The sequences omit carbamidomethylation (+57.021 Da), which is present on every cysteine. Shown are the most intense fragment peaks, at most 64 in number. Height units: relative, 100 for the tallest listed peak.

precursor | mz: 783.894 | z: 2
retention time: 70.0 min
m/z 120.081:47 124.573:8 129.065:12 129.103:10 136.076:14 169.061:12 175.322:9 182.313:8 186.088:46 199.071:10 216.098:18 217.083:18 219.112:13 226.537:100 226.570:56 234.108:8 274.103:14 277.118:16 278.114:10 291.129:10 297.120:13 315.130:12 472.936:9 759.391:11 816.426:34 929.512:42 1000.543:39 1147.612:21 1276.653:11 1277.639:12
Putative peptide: KPAYDGIAIAFEGQS
Probability correct: 0.90
Could also be: none close
Modifications: none; Molecular formula: C71H107N17O23; Calculated monoisotopic mass: 1565.7726 Da; Intensity explained: 58%; Precursor neutral mass: 1565.773 Da
Ion assignments: imm. F at 120.081, imm. Y at 136.076, int. GQ at 186.088, y2-H2O at 216.098, y2-NH3 at 217.083, int. AF at 219.112, y2 at 234.108, y3-NH3 at 274.103, int. FE at 277.118, y3 at 291.129, int. EGQ-H2O at 297.120, int. EGQ at 315.130, b8 at 816.426, b9 at 929.512, b10 at 1000.543, b11 at 1147.612, b12 at 1276.653

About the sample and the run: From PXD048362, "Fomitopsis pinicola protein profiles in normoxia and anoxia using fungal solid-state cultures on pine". The sample was sourced from Fomitopsis pinicola. Digested with trypsin. The spectra were recorded on Orbitrap Exploris 480.